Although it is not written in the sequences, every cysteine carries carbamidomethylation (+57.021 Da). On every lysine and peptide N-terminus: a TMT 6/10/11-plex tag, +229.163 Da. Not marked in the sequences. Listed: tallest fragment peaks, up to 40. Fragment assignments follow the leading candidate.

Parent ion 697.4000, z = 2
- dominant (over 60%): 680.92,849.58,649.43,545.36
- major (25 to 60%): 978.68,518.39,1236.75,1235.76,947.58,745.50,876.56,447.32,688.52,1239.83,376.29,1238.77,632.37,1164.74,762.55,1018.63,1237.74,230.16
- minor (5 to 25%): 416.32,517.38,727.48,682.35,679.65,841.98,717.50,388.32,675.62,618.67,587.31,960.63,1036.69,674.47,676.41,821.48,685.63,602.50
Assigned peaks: 376.29 (y_1 +K), 447.32 (y_2 +A), 518.39 (y_3 +A), 649.43 (y_4 +M), 762.55 (y_5 +L), 849.58 (y_6 +S), 978.68 (y_7 +E), 416.32 (b_1 +W), 545.36 (b_2 +E), 632.37 (b_3 +S), 745.50 (b_4 +L), 876.56 (b_5 +M), 947.58 (b_6 +A), 1018.63 (b_7 +A), 960.63 (y_7-H2O), 727.48 (b_4-H2O), 388.32 (a_1), 517.38 (a_2), 717.50 (a_4), 688.52 (prec-H2O^2)
What it could be:
* WESLMAAK	firm, 99%
Mods: only the fixed ones | Matched intensity: 62% | Cleavages seen: 7 of 7 | Species: Homo sapiens | Neutral mass: 1392.785 Da | Stretches of unproven order: none

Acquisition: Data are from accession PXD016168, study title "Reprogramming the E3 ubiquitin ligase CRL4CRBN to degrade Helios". In terms of species, the sample is from Homo sapiens. Experimental condition: run type: fraction series; strain: Jurkat; material: cells; health: T-cell acute lymphoblastic leukemia cell line; time: 4 hours; tmt channels: vehicle (DMSO) x3, ALV1 1 µM, ALV2 1 µM; fraction: 12. Digested with trypsin. Recorded with CID fragmentation (instrument: Orbitrap Fusion Lumos). Fragment m/z values are accurate only to about 0.5.